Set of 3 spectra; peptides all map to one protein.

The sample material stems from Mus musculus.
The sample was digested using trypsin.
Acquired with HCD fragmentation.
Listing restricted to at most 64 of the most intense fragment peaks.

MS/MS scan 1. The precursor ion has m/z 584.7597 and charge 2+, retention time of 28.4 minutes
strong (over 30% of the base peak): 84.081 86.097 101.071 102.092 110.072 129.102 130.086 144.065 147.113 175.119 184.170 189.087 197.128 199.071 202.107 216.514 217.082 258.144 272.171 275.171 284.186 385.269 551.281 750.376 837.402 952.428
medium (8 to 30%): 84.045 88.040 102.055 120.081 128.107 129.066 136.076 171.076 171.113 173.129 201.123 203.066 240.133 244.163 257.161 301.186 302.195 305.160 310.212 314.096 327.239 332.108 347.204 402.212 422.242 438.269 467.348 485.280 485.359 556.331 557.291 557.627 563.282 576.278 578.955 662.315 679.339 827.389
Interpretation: DTDSAQEFQK
Assignment confidence: 99%
Matched peaks:
| m/z | ion |
|---|---|
| 147.113 | y(1) |
| 275.171 | y(2) |
| 422.242 | y(3) |
| 551.281 | y(4) |
| 679.339 | y(5) |
| 750.376 | y(6) |
| 837.402 | y(7) |
| 952.428 | y(8) |
| 217.082 | b(2) |
| 332.108 | b(3) |
| 129.102 | y(1)-H2O |
| 130.086 | y(1)-NH3 |
| 257.161 | y(2)-H2O |
| 258.144 | y(2)-NH3 |
| 662.315 | y(5)-NH3 |
| 199.071 | b(2)-H2O |
| 314.096 | b(3)-H2O |
| 88.040 | a(1) |
| 189.087 | a(2) |
| 84.045 | immonium E-H2O |
| 84.081 | immonium K-NH3 |
| 101.071 | immonium Q |
| 102.055 | immonium E |
| 120.081 | immonium F |

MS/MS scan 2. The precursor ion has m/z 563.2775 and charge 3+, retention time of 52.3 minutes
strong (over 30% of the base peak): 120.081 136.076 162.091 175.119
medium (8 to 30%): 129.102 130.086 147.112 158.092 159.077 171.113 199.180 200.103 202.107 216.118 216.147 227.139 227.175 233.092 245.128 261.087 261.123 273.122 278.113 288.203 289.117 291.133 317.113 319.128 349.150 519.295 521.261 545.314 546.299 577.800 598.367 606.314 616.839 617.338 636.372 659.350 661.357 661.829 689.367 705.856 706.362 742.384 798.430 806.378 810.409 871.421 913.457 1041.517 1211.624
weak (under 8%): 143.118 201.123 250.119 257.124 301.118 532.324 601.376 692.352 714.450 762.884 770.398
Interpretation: YNAQGLGADHELMLR
Assignment confidence: 99%
Matched peaks:
| m/z | ion |
|---|---|
| 175.119 | y(1) |
| 288.203 | y(2) |
| 532.324 | y(4) |
| 798.430 | y(6) |
| 913.457 | y(7) |
| 1041.517 | y(9) |
| 521.261 | y(9) 2+ |
| 577.800 | y(10) 2+ |
| 1211.624 | y(11) |
| 606.314 | y(11) 2+ |
| 705.856 | y(13) 2+ |
| 762.884 | y(14) 2+ |
| 278.113 | b(2) |
| 349.150 | b(3) |
| 158.092 | y(1)-NH3 |
| 661.829 | y(12)-NH3 2+ |
| 261.087 | b(2)-NH3 |
| 250.119 | a(2) |
| 257.124 | int(AQG) |
| 136.076 | immonium Y |
| 706.362 | y(13) 2+ iso1 |

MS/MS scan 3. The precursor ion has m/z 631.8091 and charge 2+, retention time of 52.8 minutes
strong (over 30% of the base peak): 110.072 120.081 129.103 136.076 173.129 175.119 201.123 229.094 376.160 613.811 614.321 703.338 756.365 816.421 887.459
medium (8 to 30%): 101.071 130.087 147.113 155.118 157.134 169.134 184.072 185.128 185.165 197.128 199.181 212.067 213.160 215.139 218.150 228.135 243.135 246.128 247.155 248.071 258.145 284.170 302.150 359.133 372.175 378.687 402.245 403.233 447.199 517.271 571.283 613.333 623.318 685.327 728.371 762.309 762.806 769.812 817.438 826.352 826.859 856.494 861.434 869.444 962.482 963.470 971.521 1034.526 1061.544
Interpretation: NNFALGEDGGLR
Assignment confidence: 99%
Matched peaks:
| m/z | ion |
|---|---|
| 175.119 | y(1) |
| 402.245 | y(4) |
| 517.271 | y(5) |
| 703.338 | y(7) |
| 816.421 | y(8) |
| 887.459 | y(9) |
| 1034.526 | y(10) |
| 229.094 | b(2) |
| 376.160 | b(3) |
| 447.199 | b(4) |
| 685.327 | y(7)-H2O |
| 869.444 | y(9)-H2O |
| 212.067 | b(2)-NH3 |
| 359.133 | b(3)-NH3 |
| 228.135 | int(GGL) |
| 120.081 | immonium F |

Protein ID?
Pyridine nucleotide-disulfide oxidoreductase domain-containing protein 1 (Pyroxd1, Q3TMV7).

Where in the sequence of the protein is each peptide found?
DTDSAQEFQK (130-139), NNFALGEDGGLR (328-339), YNAQGLGADHELMLR (423-437).

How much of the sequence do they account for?
The covered part amounts to 37 of 498 residues (7%).